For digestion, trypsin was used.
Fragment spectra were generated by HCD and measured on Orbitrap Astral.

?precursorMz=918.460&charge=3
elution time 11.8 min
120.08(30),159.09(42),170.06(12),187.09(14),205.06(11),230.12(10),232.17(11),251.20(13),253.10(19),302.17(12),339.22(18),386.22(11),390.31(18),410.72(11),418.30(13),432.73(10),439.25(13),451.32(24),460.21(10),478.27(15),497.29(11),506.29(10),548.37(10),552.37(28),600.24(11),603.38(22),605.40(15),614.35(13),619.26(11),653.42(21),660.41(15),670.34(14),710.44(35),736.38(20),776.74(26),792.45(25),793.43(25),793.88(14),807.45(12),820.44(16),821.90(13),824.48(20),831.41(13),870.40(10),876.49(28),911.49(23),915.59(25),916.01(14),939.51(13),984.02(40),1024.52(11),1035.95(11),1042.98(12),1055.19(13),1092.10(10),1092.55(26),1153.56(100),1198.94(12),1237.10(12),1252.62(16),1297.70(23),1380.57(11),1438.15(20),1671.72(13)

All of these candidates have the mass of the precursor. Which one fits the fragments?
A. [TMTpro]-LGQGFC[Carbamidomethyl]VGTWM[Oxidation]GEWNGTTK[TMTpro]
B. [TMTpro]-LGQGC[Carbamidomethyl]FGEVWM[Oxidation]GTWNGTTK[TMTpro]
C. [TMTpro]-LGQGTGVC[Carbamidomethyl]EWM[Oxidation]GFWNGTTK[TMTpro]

Answer: B
Tally of matched b and y ions: 9 for A, 12 for B and 8 for C.

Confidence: 98%
Explained peaks: 451.32 y1, 552.37 y2, 653.42 y3, 710.44 y4, 824.48 y5, 418.30 b1, 603.38 b3, 660.41 b4, 820.44 b5, 1024.52 b7, 1153.56 b8, 1252.62 b9, 807.45 y5-NH3, 390.31 a1, 120.08 imm F, 159.09 imm W